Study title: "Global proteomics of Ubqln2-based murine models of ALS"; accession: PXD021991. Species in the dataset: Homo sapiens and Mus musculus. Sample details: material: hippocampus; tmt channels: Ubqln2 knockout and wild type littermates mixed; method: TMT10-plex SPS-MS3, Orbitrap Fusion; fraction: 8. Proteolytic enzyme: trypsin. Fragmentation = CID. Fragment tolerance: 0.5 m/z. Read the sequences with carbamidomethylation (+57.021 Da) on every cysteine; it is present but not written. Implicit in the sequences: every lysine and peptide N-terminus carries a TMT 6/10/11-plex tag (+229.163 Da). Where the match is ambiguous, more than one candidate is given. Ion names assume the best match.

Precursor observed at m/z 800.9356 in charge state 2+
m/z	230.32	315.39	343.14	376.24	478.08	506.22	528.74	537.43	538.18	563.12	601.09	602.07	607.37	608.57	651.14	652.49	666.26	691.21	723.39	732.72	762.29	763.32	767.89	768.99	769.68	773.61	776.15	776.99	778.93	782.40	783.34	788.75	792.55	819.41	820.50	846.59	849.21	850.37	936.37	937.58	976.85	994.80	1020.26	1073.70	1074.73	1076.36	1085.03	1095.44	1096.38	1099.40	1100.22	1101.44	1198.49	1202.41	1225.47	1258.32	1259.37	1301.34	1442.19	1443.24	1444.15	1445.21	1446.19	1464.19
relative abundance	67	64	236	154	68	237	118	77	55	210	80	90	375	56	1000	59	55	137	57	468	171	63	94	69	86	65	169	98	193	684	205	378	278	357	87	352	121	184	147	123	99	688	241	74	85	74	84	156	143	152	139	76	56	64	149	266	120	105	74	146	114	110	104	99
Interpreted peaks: {"y6": 994.80, "y4": 782.40, "b3": 607.37, "b5": 819.41, "y8": 1258.32, "b2": 506.22, "b1": 343.14, "y4 iso1": 783.34, "y7": 1095.44, "y1": 376.24, "b8": 1225.47, "y8 iso1": 1259.37, "b5 iso1": 820.50, "a2": 478.08, "a1": 315.39}
Best hit: LYTPDNYEK (99%)
Chemical formula: C68[13C]8H115N13[15N]2O22 | Intensity explained: 35% | Bonds covered: 5 of 8 | Order not fixed by the main ion series: P4-D5, N6-E8